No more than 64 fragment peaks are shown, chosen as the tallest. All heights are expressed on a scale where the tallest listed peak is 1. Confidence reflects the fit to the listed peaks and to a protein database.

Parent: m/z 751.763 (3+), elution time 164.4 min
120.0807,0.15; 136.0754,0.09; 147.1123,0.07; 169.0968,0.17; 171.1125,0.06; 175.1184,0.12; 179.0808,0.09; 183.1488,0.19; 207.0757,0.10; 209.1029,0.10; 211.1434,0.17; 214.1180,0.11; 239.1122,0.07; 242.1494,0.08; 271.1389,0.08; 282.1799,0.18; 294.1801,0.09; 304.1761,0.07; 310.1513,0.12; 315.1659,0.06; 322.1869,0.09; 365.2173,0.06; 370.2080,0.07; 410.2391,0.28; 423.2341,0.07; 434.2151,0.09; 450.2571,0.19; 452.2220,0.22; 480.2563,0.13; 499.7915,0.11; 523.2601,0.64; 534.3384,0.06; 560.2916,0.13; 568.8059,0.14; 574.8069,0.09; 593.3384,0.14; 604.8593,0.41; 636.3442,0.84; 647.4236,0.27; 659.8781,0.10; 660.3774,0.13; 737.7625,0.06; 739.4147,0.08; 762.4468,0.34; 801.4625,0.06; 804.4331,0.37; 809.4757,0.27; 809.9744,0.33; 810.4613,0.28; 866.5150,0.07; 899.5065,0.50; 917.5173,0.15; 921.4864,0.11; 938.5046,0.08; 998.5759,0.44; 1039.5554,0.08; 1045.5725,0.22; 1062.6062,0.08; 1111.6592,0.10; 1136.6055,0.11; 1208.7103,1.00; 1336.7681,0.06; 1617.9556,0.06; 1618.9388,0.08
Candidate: [Carbamyl]-AVTHAIPALQPIVHDLFVLR (prob. 99%)
Mods: carbamylation on the N-terminus | Bonds covered: 15 of 19 | Protein match: Huntingtin (HTT, P42858) | Residues: 1534-1553 | Taxon: Homo sapiens | Observed mass: 2252.267 Da
Assigned peaks: 175.1184: y1 +R; 534.3384: y4 +FVL; 647.4236: y5 +L; 762.4468: y6 +D; 899.5065: y7 +H; 450.2571: y7++; 998.5759: y8 +V; 499.7915: y8++; 1111.6592: y9 +I; 1208.7103: y10 +P; 604.8593: y10++; 1336.7681: y11 +Q; 1617.9556: y14 +PAL; 809.4757: y14++; 214.1180: b2 +[Carbamyl]-AV; 315.1659: b3 +T; 452.2220: b4 +H; 523.2601: b5 +A; 636.3442: b6 +I; 804.4331: b8 +PA; 917.5173: b9 +L; 1045.5725: b10 +Q; 659.8781: y11-H2O++; 660.3774: y11-NH3++; 434.2151: b4-H2O; 169.0968: int PA; 183.1488: int IP-CO; 209.1029: int HA; 211.1434: int IP; 239.1122: int TH; 242.1494: int LQ; 282.1799: int AIP; 310.1513: int THA; 322.1869: int HAI; 410.2391: int PALQ; 423.2341: int THAI; 120.0807: imm(F); 809.9744: y14++ M+1

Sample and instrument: The specimen is from Homo sapiens. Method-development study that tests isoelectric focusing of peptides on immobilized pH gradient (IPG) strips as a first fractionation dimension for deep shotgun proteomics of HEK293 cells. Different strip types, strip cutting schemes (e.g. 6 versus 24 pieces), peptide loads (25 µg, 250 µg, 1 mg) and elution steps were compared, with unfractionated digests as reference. The digest was prepared with trypsin. Fragmentation type: HCD.